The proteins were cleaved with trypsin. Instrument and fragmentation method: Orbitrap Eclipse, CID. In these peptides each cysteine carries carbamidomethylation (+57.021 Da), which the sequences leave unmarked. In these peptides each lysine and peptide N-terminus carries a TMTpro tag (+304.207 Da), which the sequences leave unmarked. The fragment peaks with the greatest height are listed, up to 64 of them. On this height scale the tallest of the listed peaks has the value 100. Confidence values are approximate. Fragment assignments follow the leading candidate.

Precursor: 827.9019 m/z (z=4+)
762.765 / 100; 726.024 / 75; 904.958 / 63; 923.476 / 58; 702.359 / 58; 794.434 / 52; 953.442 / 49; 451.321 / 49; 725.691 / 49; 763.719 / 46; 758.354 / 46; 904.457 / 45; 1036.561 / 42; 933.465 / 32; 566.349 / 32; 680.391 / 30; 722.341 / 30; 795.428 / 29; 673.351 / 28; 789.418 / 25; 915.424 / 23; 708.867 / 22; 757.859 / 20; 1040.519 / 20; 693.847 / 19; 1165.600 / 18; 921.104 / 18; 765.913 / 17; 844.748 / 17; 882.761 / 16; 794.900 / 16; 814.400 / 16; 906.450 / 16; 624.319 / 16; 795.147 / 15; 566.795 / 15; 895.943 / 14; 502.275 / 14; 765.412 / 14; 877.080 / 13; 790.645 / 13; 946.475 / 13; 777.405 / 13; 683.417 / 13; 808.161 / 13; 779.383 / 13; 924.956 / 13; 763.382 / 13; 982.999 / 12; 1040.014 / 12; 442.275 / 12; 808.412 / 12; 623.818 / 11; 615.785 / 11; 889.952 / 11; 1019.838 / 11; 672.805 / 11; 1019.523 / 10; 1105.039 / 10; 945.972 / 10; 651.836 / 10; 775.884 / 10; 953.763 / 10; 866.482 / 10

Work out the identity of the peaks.
904.958 b13-H3PO4^2+ isotope
923.476 y5
702.359 y9^2+
794.434 y4
953.442 b13^2+
451.321 y1
758.354 b16^3+
904.457 b13-H3PO4^2+
1036.561 y6
933.465 y13^2+
566.349 y2
680.391 y3
722.341 b9^2+
673.351 b9-H3PO4^2+
708.867 b10-H3PO4^2+
757.859 b10^2+
1040.519 y15^2+ isotope
693.847 y9-NH3^2+
1165.600 y7
765.913 b11-H3PO4^2+ isotope
814.400 b11^2+
906.450 y5-NH3
624.319 b8-H3PO4^2+ isotope
566.795 b7-H3PO4^2+
502.275 b6-H3PO4^2+
765.412 b11-H3PO4^2+
877.080 b19^3+
777.405 y4-NH3
683.417 b3
924.956 y13-NH3^2+
982.999 y14^2+
1040.014 y15^2+
442.275 b1
623.818 b8-H3PO4^2+
615.785 b7^2+
672.805 b8^2+
651.836 y8^2+
866.482 b5-H3PO4

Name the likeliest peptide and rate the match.
HLQNS(ph)HENVAIYDTHEIENNDK
Posterior probability: 99%

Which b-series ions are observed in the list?
b1, b3, b7, b8, b9, b10, b11, b13, b16 and b19.

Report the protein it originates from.
Putative autophagy-related protein 11 (ATG11, Q8I659), residues 165 to 186.

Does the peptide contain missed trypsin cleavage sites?
The peptide contains none.

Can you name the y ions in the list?
y1, y2, y3, y4, y5, y6, y7, y8, y9, y13, y14 and y15.